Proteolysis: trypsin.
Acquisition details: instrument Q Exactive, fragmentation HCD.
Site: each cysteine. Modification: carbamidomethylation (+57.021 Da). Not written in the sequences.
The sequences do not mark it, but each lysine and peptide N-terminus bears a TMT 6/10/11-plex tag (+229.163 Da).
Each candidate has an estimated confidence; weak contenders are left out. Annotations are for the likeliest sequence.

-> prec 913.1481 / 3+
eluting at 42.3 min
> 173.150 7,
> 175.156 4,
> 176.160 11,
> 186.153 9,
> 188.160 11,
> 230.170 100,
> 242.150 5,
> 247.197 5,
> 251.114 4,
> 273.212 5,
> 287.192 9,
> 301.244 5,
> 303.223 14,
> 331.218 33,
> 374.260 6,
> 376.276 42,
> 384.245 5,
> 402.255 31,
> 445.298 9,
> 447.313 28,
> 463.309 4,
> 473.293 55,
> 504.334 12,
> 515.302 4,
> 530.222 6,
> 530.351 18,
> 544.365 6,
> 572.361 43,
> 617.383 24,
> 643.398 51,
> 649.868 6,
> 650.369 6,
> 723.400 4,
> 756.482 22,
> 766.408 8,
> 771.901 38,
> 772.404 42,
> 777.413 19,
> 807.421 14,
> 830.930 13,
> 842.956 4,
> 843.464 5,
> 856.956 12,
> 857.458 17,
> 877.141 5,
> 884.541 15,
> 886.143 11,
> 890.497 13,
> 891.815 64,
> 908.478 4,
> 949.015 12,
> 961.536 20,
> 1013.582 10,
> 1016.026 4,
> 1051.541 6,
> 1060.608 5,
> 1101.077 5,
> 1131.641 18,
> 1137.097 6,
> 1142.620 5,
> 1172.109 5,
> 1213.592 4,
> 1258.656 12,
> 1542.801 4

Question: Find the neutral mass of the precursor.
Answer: Evaluating 3 × (m/z − 1.00728) gives 2736.422 Da.

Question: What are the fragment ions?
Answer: {"376.276": "y(1)+ +K", "447.313": "y(2)+ +A", "331.218": "b(1)+ +T", "402.255": "b(2)+ +A", "473.293": "b(3)+ +A", "572.361": "b(4)+ +V", "643.398": "b(5)+ +A", "756.482": "b(6)+ +L", "884.541": "b(7)+ +Q", "1013.582": "b(8)+ +E", "1142.620": "b(9)+ +E", "649.868": "b(10)++ +R", "1542.801": "b(12)+ +ED", "771.901": "b(12)++", "807.421": "b(13)++ +A", "856.956": "b(14)++ +V", "949.015": "b(16)++ +AL", "530.351": "y(3)-CH4SO+", "617.383": "y(4)-CH4SO+", "777.413": "y(5)-CH4SO+", "890.497": "y(6)-CH4SO+", "961.536": "y(7)-CH4SO+", "1060.608": "y(8)-CH4SO+", "1131.641": "y(9)-CH4SO+", "384.245": "b(2)-H2O+", "303.223": "a(1)+", "374.260": "a(2)+", "445.298": "a(3)+", "544.365": "a(4)+", "891.815": "prec-CH4SO+++", "242.150": "internal LQ", "530.222": "internal ERED", "230.170": "cleaved tag", "650.369": "b(10)++ isotope", "772.404": "b(12)++ isotope", "857.458": "b(14)++ isotope"}

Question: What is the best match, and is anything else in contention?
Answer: TAAVALQEEREDAVALCSM[+15.9949]AK
Posterior probability: 99%
Runners-up: none

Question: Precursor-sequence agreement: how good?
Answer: Theoretical m/z = 913.1470, thus error = +1.2 ppm.